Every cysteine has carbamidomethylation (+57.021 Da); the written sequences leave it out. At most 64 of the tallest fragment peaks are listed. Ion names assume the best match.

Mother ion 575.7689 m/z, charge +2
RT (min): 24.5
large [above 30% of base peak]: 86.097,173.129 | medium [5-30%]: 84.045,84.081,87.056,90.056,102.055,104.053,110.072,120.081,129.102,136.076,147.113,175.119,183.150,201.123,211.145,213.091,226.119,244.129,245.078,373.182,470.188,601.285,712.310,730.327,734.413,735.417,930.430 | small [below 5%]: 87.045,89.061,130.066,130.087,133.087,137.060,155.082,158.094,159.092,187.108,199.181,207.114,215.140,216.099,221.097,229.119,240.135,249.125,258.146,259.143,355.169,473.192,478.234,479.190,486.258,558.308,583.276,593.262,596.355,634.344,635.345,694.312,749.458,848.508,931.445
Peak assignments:
m/z 84.045: imm E-H2O
m/z 84.081: imm K-NH3
m/z 86.097: imm L/I
m/z 90.056: y1
m/z 102.055: imm E
m/z 104.053: imm M
m/z 173.129: a2
m/z 201.123: b2
m/z 221.097: y2
m/z 473.192: int(EDLD)
m/z 478.234: y4
m/z 486.258: int(LDKE)
m/z 593.262: y5
m/z 930.430: b8
Putative IDs:
1) SLEDLDKEMA [50%]
Neutral mass: 1149.523 Da

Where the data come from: The sample was obtained from Saccharomyces cerevisiae. Recorded for this sample: strain: BY4741; material: anti-HA immunoprecipitate of cell lysate; genotype: wild type; treatment: anti-HA immunoprecipitation; medium: YPD; extract: in-gel tryptic digest. Proteolytic enzyme: trypsin. Precursors were fragmented using HCD; instrument: Q Exactive HF.